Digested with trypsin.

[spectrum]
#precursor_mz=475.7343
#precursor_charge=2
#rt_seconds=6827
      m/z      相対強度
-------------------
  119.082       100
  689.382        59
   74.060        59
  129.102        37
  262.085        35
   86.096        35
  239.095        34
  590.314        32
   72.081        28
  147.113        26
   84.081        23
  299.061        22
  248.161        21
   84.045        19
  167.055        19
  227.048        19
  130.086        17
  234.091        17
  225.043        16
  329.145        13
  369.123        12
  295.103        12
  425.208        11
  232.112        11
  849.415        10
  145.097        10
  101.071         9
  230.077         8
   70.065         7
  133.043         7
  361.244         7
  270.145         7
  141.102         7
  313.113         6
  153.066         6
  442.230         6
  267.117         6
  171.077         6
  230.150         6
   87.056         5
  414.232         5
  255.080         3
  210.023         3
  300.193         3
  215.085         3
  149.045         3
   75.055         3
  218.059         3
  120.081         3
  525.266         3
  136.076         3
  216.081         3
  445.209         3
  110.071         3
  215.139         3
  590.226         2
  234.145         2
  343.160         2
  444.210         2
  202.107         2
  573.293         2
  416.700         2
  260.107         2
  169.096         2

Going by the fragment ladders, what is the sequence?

With m/z 475.7343 and charge 2+, the precursor has a neutral mass of 949.454 Da.

From a start of water plus a proton (19.018), the y ions read from the C-terminal end:
y1 147.113: +128.095 = K
y2 248.161: +101.048 = T
y3 361.244: +113.083 = L/I
y5 590.314: +229.070 = tentatively D + N, order unknown
y6 689.382: +99.068 = V
y7 849.415: +160.033 = C(+57.02)
Going from the last y ion to the whole peptide (MH+): 101.05 = T

The b ions, taken from the N-terminus, build up from a proton (1.007):
b2 262.085: +261.078 = tentatively C(+57.02) + T, or M(+15.99) + N, order unknown
b ion 590.226: +328.141 = an unresolved gap
The whole peptide (MH+ - H2O) lies 342.22 above the last b ion, matching an unresolved gap

Together the steps give TC[+57.0215]V[229.070 Da]LTK, with each open stretch written as its mass. L stands for leucine or isoleucine, which have the same mass.

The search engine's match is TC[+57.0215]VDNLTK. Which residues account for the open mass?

229.070 Da is DN, whose residues add up to 229.070.
Total: 949.454 Da calculated, 949.454 Da from the precursor.

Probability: 0.99
Marked peaks: 72.081 imm(V) | 74.060 a1 | 84.081 imm(K-NH3) | 86.096 imm(L/I) | 87.056 imm(N) | 129.102 y1-H2O | 130.086 y1-NH3 | 133.043 imm(C(cam)) | 147.113 y1 | 215.139 int LT | 230.077 int DN | 230.150 y2-H2O | 232.112 int C[+57.0215]V-CO | 234.091 a2 | 248.161 y2 | 260.107 int C[+57.0215]V | 262.085 b2 | 329.145 int VDN | 343.160 int DNL | 361.244 y3 | 416.700 y7-NH3++ | 425.208 y7++ | 442.230 int VDNL | 444.210 int DNLT | 573.293 y5-NH3 | 590.226 b5 | 590.314 y5 | 689.382 y6 | 849.415 y7